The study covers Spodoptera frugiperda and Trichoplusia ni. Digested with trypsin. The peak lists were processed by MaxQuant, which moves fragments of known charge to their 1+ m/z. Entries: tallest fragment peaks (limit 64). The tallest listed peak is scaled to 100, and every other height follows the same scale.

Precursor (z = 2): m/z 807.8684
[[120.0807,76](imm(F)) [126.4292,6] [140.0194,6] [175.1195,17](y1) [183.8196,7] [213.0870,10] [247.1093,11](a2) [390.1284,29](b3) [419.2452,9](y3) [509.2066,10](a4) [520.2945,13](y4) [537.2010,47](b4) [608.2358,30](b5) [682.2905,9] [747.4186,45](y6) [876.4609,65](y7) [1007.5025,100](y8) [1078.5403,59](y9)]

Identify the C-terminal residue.
Arginine, i.e. R.

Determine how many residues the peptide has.
It has 13 residues.

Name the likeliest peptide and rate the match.
(pyro)-QYDFAMENLTMIR (high)